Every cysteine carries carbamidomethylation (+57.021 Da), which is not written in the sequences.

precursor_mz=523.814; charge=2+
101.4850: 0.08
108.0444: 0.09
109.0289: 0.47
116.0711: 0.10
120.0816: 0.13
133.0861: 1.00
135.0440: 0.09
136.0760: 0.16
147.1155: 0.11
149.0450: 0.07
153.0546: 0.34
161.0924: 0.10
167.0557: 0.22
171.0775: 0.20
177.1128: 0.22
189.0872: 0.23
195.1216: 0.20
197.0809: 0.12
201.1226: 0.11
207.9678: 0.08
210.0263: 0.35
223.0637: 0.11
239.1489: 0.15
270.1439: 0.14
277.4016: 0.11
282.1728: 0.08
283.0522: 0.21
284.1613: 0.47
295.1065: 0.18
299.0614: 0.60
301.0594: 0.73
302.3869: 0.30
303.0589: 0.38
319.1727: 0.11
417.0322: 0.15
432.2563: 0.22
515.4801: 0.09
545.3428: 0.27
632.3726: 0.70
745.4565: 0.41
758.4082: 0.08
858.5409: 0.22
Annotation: 319.1727 -> y3 +SGR; 432.2563 -> y4 +L; 545.3428 -> y5 +L; 632.3726 -> y6 +S; 745.4565 -> y7 +L; 858.5409 -> y8 +L; 189.0872 -> b2 +ST; 171.0775 -> b2-H2O; 284.1613 -> b3-H2O; 161.0924 -> a2
Top hit: STLLSLLSGR
Confidence: 99%
Calculated mass: 1045.6132 Da
Bond coverage: 6 of 9
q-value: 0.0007
Neutral mass: 1045.613 Da

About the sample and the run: Peptides were produced with trypsin as the protease. The experiment used Orbitrap Fusion as its mass spectrometer. The software merged each recognised isotope cluster into one peak at charge 1.